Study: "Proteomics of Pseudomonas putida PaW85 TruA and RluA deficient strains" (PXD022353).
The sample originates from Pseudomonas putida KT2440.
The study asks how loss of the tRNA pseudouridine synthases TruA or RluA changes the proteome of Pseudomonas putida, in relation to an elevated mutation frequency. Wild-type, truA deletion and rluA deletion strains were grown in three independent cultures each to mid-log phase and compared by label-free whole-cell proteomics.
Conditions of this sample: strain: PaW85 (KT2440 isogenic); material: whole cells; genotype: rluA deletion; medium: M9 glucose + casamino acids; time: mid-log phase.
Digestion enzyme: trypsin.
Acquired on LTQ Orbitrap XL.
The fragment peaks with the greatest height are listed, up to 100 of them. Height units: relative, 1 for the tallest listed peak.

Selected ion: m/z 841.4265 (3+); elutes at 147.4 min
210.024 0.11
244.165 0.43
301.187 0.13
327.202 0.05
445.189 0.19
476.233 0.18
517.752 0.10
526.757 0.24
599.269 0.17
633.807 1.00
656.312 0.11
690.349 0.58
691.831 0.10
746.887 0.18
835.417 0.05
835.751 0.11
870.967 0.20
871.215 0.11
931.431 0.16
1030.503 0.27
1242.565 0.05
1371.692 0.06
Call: VRSEVNEHTVDLIVEDEGSGIPK
Confidence in the match: 90%
Modified residues: none
Formula: C107H176N30O40
Calculated mass: 2521.2660 Da
Precursor error: -3.3 ppm
Intensity explained: 73%
Cleavages seen: 8 of 22
Observed mass: 2521.258 Da
Ion assignments:
- 244.165: y2
- 476.233: b8 2+
- 517.752: b9-H2O 2+
- 526.757: b9 2+
- 633.807: b11 2+
- 690.349: b12 2+
- 746.887: b13 2+
- 835.417: prec-H2O 3+
- 835.751: prec-NH3 3+
- 931.431: y9
- 1030.503: y10
- 1371.692: y13